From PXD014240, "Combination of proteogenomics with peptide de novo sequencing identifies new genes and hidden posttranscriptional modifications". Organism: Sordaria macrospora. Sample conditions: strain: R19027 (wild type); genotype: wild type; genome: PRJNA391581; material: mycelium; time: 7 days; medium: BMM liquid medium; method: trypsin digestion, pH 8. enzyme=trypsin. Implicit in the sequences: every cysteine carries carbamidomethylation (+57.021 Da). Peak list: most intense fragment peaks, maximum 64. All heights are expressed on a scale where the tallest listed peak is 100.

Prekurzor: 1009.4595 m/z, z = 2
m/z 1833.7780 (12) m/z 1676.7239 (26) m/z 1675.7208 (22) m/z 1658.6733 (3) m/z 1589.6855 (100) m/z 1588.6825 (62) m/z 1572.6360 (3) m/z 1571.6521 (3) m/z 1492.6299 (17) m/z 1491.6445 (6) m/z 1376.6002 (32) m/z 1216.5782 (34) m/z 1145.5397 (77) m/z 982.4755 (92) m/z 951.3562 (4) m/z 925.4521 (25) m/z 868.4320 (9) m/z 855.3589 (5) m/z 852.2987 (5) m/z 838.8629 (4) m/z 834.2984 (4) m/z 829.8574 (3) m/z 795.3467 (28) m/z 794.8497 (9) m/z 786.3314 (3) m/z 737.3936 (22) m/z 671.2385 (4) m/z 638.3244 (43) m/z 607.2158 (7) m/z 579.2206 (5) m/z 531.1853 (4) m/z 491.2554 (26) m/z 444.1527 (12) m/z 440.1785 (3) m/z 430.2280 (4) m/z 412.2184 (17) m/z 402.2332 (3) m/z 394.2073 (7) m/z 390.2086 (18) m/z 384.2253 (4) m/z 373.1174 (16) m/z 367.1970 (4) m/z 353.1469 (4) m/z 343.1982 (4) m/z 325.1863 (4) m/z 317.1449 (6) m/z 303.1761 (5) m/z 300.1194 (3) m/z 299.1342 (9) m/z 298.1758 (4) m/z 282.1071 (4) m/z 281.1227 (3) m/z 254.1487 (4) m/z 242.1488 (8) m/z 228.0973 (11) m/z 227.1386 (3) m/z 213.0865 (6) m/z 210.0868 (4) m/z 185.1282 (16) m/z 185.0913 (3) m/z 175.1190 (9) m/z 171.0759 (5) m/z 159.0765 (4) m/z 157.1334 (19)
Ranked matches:
1. AIGTSPDCAYGGMVFTSQR | confident, 99%
Mods: only the fixed ones; Intensity explained: 85%; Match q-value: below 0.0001; Protein's organism: Sordaria macrospora; Residues whose order the peaks leave open: A1-I2
Annotated peaks: 175.1190 y1, 303.1761 y2, 390.2086 y3, 491.2554 y4, 638.3244 y5, 737.3936 y6, 868.4320 y7, 925.4521 y8, 982.4755 y9, 1145.5397 y10, 1216.5782 y11, 1376.6002 y12, 1491.6445 y13, 1588.6825 y14, 794.8497 y14²⁺, 1675.7208 y15, 1833.7780 y17, 185.1282 b2, 242.1488 b3, 343.1982 b4, 430.2280 b5, 1571.6521 y14-NH3, 786.3314 y14-NH3²⁺, 1658.6733 y15-NH3, 829.8574 y15-NH3²⁺, 325.1863 b4-H2O, 412.2184 b5-H2O, 855.3589 b9-H2O, 157.1334 a2, 402.2332 a5, 159.0765 int GT, 185.0913 int SP, 213.0865 int PD, 282.1071 int SPD-H2O, 299.1342 int TSQ-H2O, 300.1194 int SPD, 317.1449 int TSQ, 373.1174 int PDC, 444.1527 int PDCA, 607.2158 int PDCAY, 1589.6855 y14+i, 1676.7239 y15+i